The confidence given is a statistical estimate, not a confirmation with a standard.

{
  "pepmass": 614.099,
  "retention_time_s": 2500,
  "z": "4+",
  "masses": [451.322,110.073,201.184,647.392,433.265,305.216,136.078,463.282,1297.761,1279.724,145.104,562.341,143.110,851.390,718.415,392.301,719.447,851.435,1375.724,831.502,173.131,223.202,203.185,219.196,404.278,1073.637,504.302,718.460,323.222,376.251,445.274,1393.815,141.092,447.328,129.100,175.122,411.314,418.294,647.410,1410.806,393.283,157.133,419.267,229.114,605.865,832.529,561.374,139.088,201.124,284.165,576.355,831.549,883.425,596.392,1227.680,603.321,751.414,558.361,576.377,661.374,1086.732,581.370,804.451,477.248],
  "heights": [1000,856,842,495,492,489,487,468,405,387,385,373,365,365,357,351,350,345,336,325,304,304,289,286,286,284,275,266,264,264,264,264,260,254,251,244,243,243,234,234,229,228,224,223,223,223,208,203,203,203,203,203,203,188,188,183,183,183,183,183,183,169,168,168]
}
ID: (itraq8)-ASLAAILEHSLFSTEQK(itraq8) (secure, 99%)
PTMs: an iTRAQ 8-plex tag on the N-terminus and an iTRAQ 8-plex tag on K17; Elemental formula: C96[13C]14H181N27[15N]2O33; Intensity explained: 30%; Bond coverage: 9 of 16; From protein: CW-type domain-containing protein (MORC3, A0ABI8AHC2); Protein positions: 164-180; Taxon: Felis catus; Neutral mass: 2452.367 Da
Peak identities: y1 451.322 | b1 376.251 | b2 463.282 | b3 576.355 | b4 647.410 | b8 1073.637 | b9(2+) 605.865 | b10 1297.761 | b11 1410.806 | y2-NH3 562.341 | b2-H2O 445.274 | b3-H2O 558.361 | b10-H2O 1279.724 | Imm-H 110.073 | cleaved tag 305.216

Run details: Source organism: Felis catus. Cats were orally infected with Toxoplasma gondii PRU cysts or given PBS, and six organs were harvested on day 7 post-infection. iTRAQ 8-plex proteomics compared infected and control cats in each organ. Protein digestion was performed with trypsin. Acquired on TripleTOF 5600.